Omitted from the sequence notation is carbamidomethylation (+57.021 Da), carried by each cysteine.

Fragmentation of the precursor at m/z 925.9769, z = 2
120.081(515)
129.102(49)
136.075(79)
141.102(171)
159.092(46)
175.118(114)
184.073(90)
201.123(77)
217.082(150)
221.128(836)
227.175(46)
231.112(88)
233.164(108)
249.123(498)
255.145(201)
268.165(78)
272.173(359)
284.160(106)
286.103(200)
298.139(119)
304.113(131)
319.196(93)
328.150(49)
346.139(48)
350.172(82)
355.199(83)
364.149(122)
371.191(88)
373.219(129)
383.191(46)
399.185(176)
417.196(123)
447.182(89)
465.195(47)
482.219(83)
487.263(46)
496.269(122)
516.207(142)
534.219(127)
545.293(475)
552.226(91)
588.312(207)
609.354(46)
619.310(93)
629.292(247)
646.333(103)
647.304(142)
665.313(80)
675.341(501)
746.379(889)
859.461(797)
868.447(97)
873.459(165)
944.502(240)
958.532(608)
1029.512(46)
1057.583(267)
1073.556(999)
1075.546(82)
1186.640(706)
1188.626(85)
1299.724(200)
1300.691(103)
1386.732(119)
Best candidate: TFTDSLIDVLASTNTPR (prob. 0.99)
Modified residues: none; Calculated monoisotopic mass: 1849.9422 Da; Backbone bonds with an ion: 15 of 16; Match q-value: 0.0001; Protein: MICOS complex subunit (NCU02064, Q7SEZ9); Residues: 92-108; Stretches of unproven order: T1-F2
Labelled peaks: y10 = 1073.556; y7 = 746.379; a2 = 221.128; y8 = 859.461; y11 = 1186.640; y9 = 958.532; imm F = 120.081; y6 = 675.341; b2 = 249.123; y2 = 272.173; y5 = 588.312; y2-NH3 = 255.145; y12 = 1299.724; int(TDS-H2O) = 286.103; int(TD) = 217.082; b6-H2O = 647.304; int(TDS) = 304.113; y3 = 373.219; b5-H2O = 534.219; int(TDSL) = 417.196; int(FTD) = 364.149; y1 = 175.118; b5 = 552.226; b4-H2O = 447.182; b2-H2O = 231.112; b3 = 350.172; b6 = 665.313; int(SL) = 201.123; int(FTD-H2O) = 346.139; b4 = 465.195; y4 = 487.263; int(LI) = 227.175

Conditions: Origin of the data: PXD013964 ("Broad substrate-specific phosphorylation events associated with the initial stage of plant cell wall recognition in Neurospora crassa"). The analysed material came from Neurospora crassa. Sample conditions: strain: FGSC 2489; genotype: wild type; medium: Vogel's salts, pre-grown on 2% sucrose; treatment: glucomannodextrins; dose: 2 mM; time: 2 minute. Digestion was done with trypsin. Analysis was carried out on Q Exactive.